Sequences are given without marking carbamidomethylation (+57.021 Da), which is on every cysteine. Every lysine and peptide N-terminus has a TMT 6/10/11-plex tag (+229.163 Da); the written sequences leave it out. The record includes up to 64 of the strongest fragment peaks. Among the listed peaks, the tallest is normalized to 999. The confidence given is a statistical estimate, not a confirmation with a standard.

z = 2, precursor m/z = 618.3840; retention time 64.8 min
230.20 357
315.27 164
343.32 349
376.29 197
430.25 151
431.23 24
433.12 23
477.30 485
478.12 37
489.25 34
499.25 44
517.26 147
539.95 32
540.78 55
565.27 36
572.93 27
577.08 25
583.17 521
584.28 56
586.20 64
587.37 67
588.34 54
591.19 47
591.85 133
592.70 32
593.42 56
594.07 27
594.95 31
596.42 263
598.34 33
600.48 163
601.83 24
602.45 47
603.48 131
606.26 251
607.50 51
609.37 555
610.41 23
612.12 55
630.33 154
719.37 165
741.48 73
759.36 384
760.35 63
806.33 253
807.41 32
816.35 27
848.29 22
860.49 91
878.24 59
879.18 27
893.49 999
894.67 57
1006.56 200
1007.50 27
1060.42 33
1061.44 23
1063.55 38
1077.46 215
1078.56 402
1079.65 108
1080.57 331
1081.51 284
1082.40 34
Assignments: a1 at 315.27, b1 at 343.32, y1 at 376.29, b2 at 430.25, b2 isotope at 431.23, y2 at 477.30, y2 isotope at 478.12, a3 at 489.25, b3-H2O at 499.25, b3 at 517.26, y3 at 606.26, p-H2O(2+) at 609.37, b4 at 630.33, y4 at 719.37, b5-H2O at 741.48, b5 at 759.36, b5 isotope at 760.35, y5 at 806.33, y5 isotope at 807.41, b6 at 860.49, y6 at 893.49, y6 isotope at 894.67
Likeliest peptide: ISSLETK
Posterior probability: 0.99
Other candidates: -
PTMs: only the fixed ones
Elemental formula: C49[13C]8H100N10[15N]2O17
From protein: Coiled-coil domain-containing protein 91 (Ccdc91, Q9D8L5)
Protein positions: 139-145
Measured neutral mass: 1234.753 Da
Residues whose order the peaks leave open: none

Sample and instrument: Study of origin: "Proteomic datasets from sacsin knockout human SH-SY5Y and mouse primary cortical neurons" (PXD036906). In terms of species, the sample is from Mus musculus. enzyme=trypsin. Spectra were acquired by CID fragmentation. Fragment m/z values are accurate only to about 0.5.